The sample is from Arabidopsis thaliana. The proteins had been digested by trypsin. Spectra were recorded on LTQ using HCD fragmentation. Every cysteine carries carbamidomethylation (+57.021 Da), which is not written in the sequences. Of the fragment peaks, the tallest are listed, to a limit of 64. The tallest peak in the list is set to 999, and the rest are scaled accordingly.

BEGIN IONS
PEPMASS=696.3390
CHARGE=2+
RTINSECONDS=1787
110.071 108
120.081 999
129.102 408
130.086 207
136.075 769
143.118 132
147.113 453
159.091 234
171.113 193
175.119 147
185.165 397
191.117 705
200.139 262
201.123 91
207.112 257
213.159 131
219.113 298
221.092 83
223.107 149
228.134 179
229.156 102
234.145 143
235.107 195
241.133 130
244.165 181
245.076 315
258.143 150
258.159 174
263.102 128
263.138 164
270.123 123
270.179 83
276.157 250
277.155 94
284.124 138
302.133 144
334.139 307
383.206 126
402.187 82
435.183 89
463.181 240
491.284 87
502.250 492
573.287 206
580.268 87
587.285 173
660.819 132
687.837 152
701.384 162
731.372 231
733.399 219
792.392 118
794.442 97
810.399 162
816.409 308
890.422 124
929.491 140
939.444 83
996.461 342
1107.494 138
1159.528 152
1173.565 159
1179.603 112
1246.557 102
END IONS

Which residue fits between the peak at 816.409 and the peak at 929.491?
Gap of 113.082 observed, consistent with residue mass 113.084 for leucine or isoleucine (L/I).

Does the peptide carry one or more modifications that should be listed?
No.

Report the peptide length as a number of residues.
Peptide length = 12 residues.

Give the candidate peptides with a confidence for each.
AFDEIDKAPEEK [0.99]

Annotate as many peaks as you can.
120.081 imm(F) | 191.117 a2 | 502.250 y4 | 147.113 y1 | 129.102 y1-H2O | 245.076 internal DE | 816.409 y7 | 334.139 b3 | 219.113 b2 | 200.139 internal KA | 276.157 y2 | 463.181 b4 | 130.086 y1-NH3 | 573.287 y5 | 235.107 internal FD-CO | 587.285 y10²⁺ | 701.384 y6 | 1173.565 y10 | 258.143 y2-H2O | 929.491 y8 | 660.819 y11²⁺ | 263.102 internal FD | 890.422 b8